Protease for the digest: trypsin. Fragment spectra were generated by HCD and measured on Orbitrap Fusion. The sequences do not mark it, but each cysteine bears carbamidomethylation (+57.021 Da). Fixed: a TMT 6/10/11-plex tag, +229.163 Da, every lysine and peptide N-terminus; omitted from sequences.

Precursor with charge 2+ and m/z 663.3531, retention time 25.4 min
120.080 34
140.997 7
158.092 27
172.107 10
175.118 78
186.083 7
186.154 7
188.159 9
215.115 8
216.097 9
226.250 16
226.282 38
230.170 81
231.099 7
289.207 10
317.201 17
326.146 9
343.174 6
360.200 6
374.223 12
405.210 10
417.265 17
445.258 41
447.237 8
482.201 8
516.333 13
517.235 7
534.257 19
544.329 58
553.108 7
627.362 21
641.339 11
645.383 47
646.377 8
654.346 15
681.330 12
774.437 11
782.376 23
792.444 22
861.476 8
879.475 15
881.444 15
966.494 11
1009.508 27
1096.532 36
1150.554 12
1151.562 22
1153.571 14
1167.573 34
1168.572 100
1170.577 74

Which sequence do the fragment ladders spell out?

At charge 2+, a precursor m/z of 663.3531 gives a neutral mass of 1324.692 Da.

y ions: C-terminus first, starting mass water plus a proton (19.018):
y1 175.118: +156.100 = R
y3 360.200: +185.082 = possibly A + N, or G + Q
y5 534.257: +174.057 = maybe S + S
y6 681.330: +147.073 = F
y7 782.376: +101.046 = T
y8 881.444: +99.068 = V
y ion 1009.508: +128.064 = possibly Q, or A + G
Beyond the last y ion, up to the whole peptide (MH+): 316.19 = S with the terminal +229.16

b-ion series, N-terminus onward, starting at 1.007 (a proton):
b1 317.201: +316.194 = S with the terminal +229.16
b2 374.223: +57.022 = G
b3 445.258: +71.035 = A
b4 544.329: +99.071 = V
b6 792.444: +248.115 = possibly F + T
b7 879.475: +87.031 = S

b 879.475 plus y 360.200 differs from the neutral mass plus two protons by 87.03 = S

Partial sequence: SGAVTFSS[185.082 Da]R.

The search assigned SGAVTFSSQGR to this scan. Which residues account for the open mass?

QG accounts for the 185.082 gap (calc. 185.080).
Its calculated mass is 1324.694 Da, and the precursor gives 1324.692.

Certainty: high, 99%
Peak identities:
230.17,whole tag
175.12,y_1
544.33,b_4
445.26,b_3
120.08,immonium F
1009.51,y_10
158.09,y_1-NH3
782.38,y_7
792.44,b_6
627.36,b_5-H2O
534.26,y_5
317.20,b_1
417.27,a_3
881.44,y_8
879.48,b_7
654.35,precursor-H2O++
516.33,a_4
374.22,b_2
681.33,y_6
774.44,b_6-H2O
289.21,a_1
216.10,int SQ
215.12,y_2-NH3
517.24,y_5-NH3
360.20,y_3
343.17,y_3-NH3